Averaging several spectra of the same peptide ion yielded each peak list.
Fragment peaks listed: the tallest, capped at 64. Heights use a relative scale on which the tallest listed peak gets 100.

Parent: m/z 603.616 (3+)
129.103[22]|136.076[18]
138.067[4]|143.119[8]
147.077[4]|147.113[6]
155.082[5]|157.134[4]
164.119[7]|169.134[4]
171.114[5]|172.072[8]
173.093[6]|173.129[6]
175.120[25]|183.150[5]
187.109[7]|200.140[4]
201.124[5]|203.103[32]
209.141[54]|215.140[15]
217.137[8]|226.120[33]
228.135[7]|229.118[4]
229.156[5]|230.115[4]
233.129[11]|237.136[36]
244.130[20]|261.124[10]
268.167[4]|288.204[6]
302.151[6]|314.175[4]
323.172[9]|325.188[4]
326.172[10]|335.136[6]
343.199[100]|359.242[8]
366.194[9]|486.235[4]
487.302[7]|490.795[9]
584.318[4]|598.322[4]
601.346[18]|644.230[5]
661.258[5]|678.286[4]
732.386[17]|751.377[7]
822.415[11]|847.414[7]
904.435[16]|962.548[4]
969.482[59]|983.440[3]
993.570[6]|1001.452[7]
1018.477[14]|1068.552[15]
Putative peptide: NGYNSAALNGDMNQALR, very strong, 99%
Modifications: none; Elemental formula: C73H117N25O27S; Calculated monoisotopic mass: 1807.8271 Da; Intensity explained: 35%; Cleavages seen: 12 of 16
Fragment assignments:
136.08: immonium Y
172.07: b2
175.12: y1
230.12: int. SAA
288.20: y2
335.14: b3
343.20: int. SAAL
359.24: y3
487.30: y4
584.32: y5-NH3
601.35: y5
661.26: b7-NH3
678.29: b7
732.39: y6
847.41: y7
904.44: y8
1001.45: y9-NH3
1018.48: y9

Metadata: This one is from Escherichia coli. The spectra were recorded with HCD fragmentation.